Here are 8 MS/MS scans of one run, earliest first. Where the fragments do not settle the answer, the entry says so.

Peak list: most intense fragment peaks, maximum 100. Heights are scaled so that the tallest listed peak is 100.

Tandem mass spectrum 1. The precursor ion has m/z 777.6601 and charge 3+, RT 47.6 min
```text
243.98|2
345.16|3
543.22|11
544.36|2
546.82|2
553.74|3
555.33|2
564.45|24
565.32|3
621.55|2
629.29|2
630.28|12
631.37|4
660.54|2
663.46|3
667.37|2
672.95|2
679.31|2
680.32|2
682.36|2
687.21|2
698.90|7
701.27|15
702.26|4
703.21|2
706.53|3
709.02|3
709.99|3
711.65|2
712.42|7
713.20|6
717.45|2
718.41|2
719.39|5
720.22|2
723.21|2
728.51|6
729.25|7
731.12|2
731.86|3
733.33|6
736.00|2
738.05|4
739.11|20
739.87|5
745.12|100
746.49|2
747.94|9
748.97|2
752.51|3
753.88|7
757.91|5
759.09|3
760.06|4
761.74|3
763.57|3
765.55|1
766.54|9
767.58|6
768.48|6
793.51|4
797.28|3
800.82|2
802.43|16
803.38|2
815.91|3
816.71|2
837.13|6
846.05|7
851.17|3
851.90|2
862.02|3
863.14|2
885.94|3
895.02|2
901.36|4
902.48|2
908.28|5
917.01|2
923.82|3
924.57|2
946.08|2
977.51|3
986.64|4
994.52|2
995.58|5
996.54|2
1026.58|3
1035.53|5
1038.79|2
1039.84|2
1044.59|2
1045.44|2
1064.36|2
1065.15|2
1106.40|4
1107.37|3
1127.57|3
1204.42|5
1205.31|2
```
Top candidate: SS[+79.9663]PKEEVAS[+79.9663]EPEEAASPTTPK [fairly high]; else S[+79.9663]SPKEEVAS[+79.9663]EPEEAASPTTPK [very low]
Molecular formula: C91H149N23O44P2 | Intensity explained: 57% | Backbone bonds with an ion: 10 of 20 | Protein match: Nucleolar protein 56 (Nop56, Q9D6Z1) | Observed mass: 2329.958 Da | Order not fixed by the main ion series: S1-E5, S9-E10, P11-E12, E13-A14, P17-T18, T19-K21
Interpreted peaks, assuming the first: {"345.16": "y3", "543.22": "y5", "544.36": "y5 iso1", "553.74": "b10-H3PO4 2+", "564.45": "y11 2+", "630.28": "y6", "631.37": "y6 iso1", "698.90": "y14-H3PO4 2+", "701.27": "y7", "702.26": "y7 iso1", "712.42": "y13 2+", "738.05": "b6", "745.12": "precursor-H3PO4 3+", "747.94": "y14 2+", "766.54": "b14-H3PO4 2+", "797.28": "y15 2+", "802.43": "b15-H3PO4 2+", "815.91": "b14 2+", "837.13": "b7", "846.05": "b16-H3PO4 2+", "862.02": "y16 2+", "901.36": "y9", "902.48": "y9 iso1", "908.28": "b8", "995.58": "b19-H3PO4 2+", "1106.40": "b10-H3PO4", "1107.37": "b10-H3PO4 iso1", "1127.57": "y11", "1204.42": "b10", "1205.31": "b10 iso1"}

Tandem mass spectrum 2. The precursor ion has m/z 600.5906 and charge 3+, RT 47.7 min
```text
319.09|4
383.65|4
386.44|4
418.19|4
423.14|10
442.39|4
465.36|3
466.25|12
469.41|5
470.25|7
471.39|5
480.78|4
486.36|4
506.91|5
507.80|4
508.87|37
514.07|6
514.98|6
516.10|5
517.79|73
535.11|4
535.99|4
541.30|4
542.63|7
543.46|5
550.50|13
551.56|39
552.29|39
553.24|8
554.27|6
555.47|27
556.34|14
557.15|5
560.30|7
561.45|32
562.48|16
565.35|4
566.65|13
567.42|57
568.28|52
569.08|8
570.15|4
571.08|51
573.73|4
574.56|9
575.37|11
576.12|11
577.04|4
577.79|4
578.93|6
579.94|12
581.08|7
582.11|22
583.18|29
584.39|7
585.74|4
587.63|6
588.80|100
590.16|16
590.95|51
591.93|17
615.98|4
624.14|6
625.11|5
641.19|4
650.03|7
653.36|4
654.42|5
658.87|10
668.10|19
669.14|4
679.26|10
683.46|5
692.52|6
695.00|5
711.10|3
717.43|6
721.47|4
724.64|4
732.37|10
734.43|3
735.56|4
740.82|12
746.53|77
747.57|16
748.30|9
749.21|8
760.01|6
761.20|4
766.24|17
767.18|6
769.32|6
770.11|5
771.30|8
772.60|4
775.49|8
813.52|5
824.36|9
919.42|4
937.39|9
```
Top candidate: QGS[+79.9663]PTQSPPADTSFGSR [fairly high]; else QGSPTQS[+79.9663]PPADTSFGSR [very low]
Molecular formula: C71H111N22O31P | Intensity explained: 17% | Backbone bonds with an ion: 7 of 16 | Protein match: Regulating synaptic membrane exocytosis protein 1 (Rims1, Q99NE5) | Observed mass: 1798.750 Da | Order not fixed by the main ion series: Q1-Q6, P9-A10, T12-S13, G15-R17
Interpreted peaks, assuming the first: {"319.09": "y3", "423.14": "b8-H2O 2+", "466.25": "y4", "517.79": "y10 2+", "561.45": "y11 2+", "575.37": "b12-H3PO4 2+", "654.42": "y6", "658.87": "b13-H2O 2+", "679.26": "b6", "732.37": "b14-H2O 2+", "748.30": "b7-H2O", "766.24": "b7", "767.18": "b7 iso1", "769.32": "y7", "937.39": "y9"}

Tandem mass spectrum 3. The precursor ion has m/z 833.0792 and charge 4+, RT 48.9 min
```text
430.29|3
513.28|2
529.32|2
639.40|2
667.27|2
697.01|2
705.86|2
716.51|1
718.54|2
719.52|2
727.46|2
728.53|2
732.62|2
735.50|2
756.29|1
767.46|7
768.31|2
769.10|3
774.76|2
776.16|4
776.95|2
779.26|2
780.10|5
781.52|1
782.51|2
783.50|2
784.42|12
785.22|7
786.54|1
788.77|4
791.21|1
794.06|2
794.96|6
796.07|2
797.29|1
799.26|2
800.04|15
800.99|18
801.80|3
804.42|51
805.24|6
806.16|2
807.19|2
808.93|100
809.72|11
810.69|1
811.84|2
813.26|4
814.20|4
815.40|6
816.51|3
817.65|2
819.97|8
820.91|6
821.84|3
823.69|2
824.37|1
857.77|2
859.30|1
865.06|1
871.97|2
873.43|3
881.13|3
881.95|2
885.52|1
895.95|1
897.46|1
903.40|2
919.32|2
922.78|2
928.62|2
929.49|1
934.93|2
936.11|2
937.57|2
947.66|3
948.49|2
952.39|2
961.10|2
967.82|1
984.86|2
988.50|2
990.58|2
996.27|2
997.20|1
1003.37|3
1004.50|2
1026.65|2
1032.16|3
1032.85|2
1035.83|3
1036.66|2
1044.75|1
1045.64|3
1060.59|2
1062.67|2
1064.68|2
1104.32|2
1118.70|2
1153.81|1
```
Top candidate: HSSDVLKEES[+79.9663]EDDQNHS[+79.9663]DEDNTEVSPVK [medium]; else HSSDVLKEES[+79.9663]EDDQNHSDEDNTEVS[+79.9663]PVK [very low]; else HSSDVLKEES[+79.9663]EDDQNHSDEDNT[+79.9663]EVSPVK [very low]
Protein match: Ras-specific guanine nucleotide-releasing factor 1 (Rasgrf1, P27671) | Observed mass: 3328.288 Da
Interpreted peaks, assuming the first: {"430.29": "y4", "639.40": "b6", "727.46": "b13-H3PO4 2+", "767.46": "b7", "768.31": "b7 iso1", "808.93": "precursor-H3PO4 4+", "819.97": "b20 3+", "873.43": "y8", "988.50": "y9"}

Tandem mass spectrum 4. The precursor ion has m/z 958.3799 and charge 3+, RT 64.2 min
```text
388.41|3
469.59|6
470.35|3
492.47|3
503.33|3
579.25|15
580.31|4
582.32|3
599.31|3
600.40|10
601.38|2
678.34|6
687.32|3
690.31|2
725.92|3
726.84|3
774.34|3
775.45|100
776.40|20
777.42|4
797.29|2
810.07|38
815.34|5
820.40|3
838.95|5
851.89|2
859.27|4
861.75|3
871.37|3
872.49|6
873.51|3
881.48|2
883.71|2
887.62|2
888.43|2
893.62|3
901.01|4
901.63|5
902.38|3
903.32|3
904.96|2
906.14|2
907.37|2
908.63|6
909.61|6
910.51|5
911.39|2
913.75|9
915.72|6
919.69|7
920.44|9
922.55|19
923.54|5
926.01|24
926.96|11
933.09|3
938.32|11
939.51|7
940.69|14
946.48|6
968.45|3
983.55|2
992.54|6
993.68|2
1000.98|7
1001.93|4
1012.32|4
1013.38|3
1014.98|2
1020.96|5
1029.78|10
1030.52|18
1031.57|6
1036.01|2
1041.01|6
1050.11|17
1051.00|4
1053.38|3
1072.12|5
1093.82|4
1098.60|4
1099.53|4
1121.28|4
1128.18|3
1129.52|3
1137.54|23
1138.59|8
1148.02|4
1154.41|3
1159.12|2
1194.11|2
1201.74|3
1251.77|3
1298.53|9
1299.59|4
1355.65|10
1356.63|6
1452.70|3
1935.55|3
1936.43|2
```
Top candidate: EIEDLSQSQS[+79.9663]PES[+79.9663]ETDYPVSTDTR [fairly high]; else EIEDLSQSQS[+79.9663]PESET[+79.9663]DYPVSTDTR [very low]
Molecular formula: C111H175N29O56P2 | Intensity explained: 53% | Backbone bonds with an ion: 13 of 23 | Protein match: Neurobeachin (Nbea, Q9EPN1) | Observed mass: 2872.118 Da | Order not fixed by the main ion series: E1-D4, S8-Q9, P11-E12, S13-T15, T21-R24
Interpreted peaks, assuming the first: {"492.47": "y4", "579.25": "y5", "580.31": "y5 iso1", "582.32": "b5-H2O", "600.40": "b5", "601.38": "b5 iso1", "678.34": "y6", "687.32": "b6", "725.92": "y12 2+", "775.45": "y7", "776.40": "y7 iso1", "815.34": "b7", "838.95": "y14 2+", "913.75": "y15-H2O 2+ or y15-NH3 2+", "920.44": "y8-H2O", "922.55": "y15 2+", "926.01": "precursor-H3PO4 3+", "938.32": "y8", "939.51": "y8 iso1", "968.45": "b16 2+", "1000.98": "b17-H3PO4 2+", "1029.78": "y17 2+", "1030.52": "b9", "1031.57": "b9 iso1", "1050.11": "b17 2+", "1053.38": "y9", "1099.53": "b10-H3PO4", "1137.54": "y19 2+ or y10-NH3", "1148.02": "b19 2+", "1194.11": "y20 2+"}

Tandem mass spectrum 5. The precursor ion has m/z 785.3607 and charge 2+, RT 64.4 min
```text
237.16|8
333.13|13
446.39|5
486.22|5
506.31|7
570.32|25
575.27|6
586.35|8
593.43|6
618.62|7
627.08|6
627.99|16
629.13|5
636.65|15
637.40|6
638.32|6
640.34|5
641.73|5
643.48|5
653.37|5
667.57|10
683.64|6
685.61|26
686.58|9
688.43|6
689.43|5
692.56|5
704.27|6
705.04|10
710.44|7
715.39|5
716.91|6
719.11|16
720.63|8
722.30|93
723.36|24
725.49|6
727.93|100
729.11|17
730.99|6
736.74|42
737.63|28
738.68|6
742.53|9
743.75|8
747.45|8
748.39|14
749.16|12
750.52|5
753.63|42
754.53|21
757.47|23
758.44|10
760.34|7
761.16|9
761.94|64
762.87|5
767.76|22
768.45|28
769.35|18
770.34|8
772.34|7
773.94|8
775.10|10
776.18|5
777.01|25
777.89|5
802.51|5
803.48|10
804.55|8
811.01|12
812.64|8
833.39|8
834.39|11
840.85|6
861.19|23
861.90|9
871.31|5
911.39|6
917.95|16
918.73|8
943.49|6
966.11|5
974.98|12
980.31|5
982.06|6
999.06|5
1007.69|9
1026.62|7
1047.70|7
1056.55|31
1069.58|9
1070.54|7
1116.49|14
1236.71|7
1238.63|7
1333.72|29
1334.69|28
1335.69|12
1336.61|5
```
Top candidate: SLSS[+79.9663]PTDNLELSAR [medium]; else SLS[+79.9663]SPTDNLELSAR [very low]
Protein match: ARF GTPase-activating protein GIT1 (Git1, Q68FF6) | Observed mass: 1568.707 Da
Interpreted peaks, assuming the first: {"333.13": "y3", "446.39": "y4", "575.27": "y5", "653.37": "b6", "685.61": "y12 2+", "688.43": "y6", "736.74": "precursor-H3PO4 2+", "768.45": "b7", "769.35": "b7 iso1", "802.51": "y7", "1026.62": "b10-H3PO4"}

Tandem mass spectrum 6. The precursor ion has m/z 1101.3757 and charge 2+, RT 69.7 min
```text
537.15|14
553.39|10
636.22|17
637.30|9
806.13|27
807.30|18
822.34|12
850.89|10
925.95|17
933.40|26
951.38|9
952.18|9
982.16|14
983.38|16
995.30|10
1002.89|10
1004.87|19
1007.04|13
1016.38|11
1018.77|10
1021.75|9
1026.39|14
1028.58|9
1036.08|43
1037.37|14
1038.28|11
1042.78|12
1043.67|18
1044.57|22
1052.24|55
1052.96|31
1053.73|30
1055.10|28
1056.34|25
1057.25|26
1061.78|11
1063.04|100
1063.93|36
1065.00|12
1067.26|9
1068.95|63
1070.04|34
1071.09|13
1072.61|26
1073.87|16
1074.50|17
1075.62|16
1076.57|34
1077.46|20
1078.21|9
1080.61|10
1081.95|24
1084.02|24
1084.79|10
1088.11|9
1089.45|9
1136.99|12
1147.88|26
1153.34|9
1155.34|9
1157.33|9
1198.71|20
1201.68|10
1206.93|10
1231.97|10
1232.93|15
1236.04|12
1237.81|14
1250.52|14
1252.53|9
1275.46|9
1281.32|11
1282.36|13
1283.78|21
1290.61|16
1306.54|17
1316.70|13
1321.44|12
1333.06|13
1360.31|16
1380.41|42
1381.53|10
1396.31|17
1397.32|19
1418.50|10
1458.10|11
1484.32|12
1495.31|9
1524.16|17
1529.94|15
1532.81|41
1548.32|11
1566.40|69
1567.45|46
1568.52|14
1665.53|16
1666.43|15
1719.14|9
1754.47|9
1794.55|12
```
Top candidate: DYEEVGIDS[+79.9663]YEDEDEGEE [high]
Molecular formula: C87H121N18O47P | Intensity explained: 24% | Backbone bonds with an ion: 9 of 17 | Protein match: Tubulin alpha-4A chain (Tuba4a, P68368) | Observed mass: 2200.737 Da | Order not fixed by the main ion series: D1-E3, G6-I7, E13-E18
Interpreted peaks: {"537.15": "b4", "636.22": "b5", "637.30": "b5 iso1", "806.13": "b7", "822.34": "y7", "951.38": "y8", "1052.24": "precursor-H3PO4 2+", "1088.11": "b9", "1153.34": "b10-H3PO4", "1281.32": "y10", "1282.36": "b11-H3PO4", "1380.41": "b11", "1381.53": "b11 iso1", "1396.31": "y11", "1397.32": "b12-H3PO4", "1495.31": "b12", "1566.40": "y13", "1567.45": "y13 iso1", "1665.53": "y14", "1666.43": "y14 iso1", "1794.55": "y15"}

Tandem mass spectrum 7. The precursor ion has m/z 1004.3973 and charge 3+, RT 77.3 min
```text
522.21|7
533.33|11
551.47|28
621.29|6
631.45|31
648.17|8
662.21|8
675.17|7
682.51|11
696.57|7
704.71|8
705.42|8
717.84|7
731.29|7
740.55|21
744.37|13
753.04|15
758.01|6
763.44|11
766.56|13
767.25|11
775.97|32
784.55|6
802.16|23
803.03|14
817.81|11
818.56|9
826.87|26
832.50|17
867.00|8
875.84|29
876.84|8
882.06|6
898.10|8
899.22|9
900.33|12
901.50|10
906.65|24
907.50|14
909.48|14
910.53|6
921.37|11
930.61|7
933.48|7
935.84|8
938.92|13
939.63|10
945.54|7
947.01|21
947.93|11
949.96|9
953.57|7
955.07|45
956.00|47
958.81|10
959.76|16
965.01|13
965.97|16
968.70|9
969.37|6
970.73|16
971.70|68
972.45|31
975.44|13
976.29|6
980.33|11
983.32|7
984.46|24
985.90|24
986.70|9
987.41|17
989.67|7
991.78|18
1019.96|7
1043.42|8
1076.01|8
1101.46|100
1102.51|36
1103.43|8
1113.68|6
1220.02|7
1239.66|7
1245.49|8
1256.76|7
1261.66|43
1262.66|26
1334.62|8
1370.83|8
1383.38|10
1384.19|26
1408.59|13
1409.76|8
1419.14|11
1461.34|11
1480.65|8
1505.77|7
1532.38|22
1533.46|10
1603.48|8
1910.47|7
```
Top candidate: ATDS[+79.9663]HSDS[+79.9663]EEELAAFC[+57.0215]PQLDDSTVAR [very low]; else ATDSHS[+79.9663]DS[+79.9663]EEELAAFC[+57.0215]PQLDDSTVAR [very low]; else ATDS[+79.9663]HS[+79.9663]DSEEELAAFC[+57.0215]PQLDDSTVAR [very low]; else AT[+79.9663]DSHSDS[+79.9663]EEELAAFC[+57.0215]PQLDDSTVAR [very low]
Protein match: Reticulophagy regulator 3 (Retreg3, Q9CQV4) | Observed mass: 3010.170 Da
Interpreted peaks, assuming the first: {"533.33": "y5", "551.47": "y10 2+", "631.45": "y11 2+", "648.17": "y6", "682.51": "b12-H3PO4 2+", "704.71": "y12 2+", "717.84": "b13-H3PO4 2+", "740.55": "y13 2+", "763.44": "y7", "775.97": "y14 2+", "802.16": "b14 2+", "826.87": "b15-H3PO4 2+", "832.50": "y15 2+", "875.84": "b15 2+", "906.65": "b16-H3PO4 2+", "947.01": "b16-H2O 2+ or y24 3+", "956.00": "b16 2+", "971.70": "precursor-H3PO4 3+", "987.41": "y9-NH3", "1076.01": "b19-H3PO4 2+", "1101.46": "y10", "1102.51": "y10 iso1", "1261.66": "y11", "1262.66": "y11 iso1", "1334.62": "b24-H3PO4 2+", "1383.38": "b24 2+", "1408.59": "y12", "1409.76": "y12 iso1", "1419.14": "b25 2+", "1461.34": "b12", "1532.38": "b13", "1533.46": "b13 iso1", "1603.48": "b14", "1910.47": "b16"}

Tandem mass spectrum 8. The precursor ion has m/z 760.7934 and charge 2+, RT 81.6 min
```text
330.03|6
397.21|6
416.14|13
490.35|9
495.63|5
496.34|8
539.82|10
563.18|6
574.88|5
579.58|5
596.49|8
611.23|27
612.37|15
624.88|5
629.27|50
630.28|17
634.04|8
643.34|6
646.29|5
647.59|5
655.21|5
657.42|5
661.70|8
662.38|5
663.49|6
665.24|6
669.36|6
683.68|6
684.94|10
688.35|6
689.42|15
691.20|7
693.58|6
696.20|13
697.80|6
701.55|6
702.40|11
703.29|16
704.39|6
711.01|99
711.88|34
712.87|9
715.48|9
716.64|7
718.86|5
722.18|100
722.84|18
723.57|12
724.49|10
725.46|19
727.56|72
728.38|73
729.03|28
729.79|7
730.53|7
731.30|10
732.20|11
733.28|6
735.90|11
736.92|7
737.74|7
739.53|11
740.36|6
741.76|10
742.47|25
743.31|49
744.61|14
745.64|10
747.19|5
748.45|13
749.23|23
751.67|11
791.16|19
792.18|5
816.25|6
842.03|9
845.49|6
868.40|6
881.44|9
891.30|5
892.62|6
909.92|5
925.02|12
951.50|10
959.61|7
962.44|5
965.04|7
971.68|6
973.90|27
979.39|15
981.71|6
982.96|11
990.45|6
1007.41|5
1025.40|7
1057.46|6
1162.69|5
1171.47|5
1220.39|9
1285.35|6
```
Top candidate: MFGS[+79.9663]NLDLM[+15.9949]DPGQ [fairly high]
Molecular formula: C60H94N15O25PS2 | Intensity explained: 5% | Backbone bonds with an ion: 4 of 12 | Protein match: cAMP-dependent protein kinase type II-alpha regulatory subunit (Prkar2a, P12367) | Observed mass: 1519.572 Da | Order not fixed by the main ion series: M1-L6, D7-L8, P11-Q13
Interpreted peaks: {"416.14": "y4", "563.18": "y5", "747.19": "b7-H3PO4", "751.67": "precursor-H2O 2+", "791.16": "y7", "792.18": "y7 iso1", "1007.41": "b9-H3PO4", "1220.39": "b10"}

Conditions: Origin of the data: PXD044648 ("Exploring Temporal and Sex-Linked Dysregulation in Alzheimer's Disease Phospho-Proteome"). The sample derives from Mus musculus. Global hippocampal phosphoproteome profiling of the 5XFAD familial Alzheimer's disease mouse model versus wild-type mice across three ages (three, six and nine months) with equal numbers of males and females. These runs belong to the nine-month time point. Sample details: material: hippocampus; time: 9 months of age; extract: TiO2-enriched phosphopeptides. Protein cleavage by trypsin. Fragmentation: CID; instrument: LTQ Orbitrap Elite. Expect fragment mass errors of up to 0.5 m/z.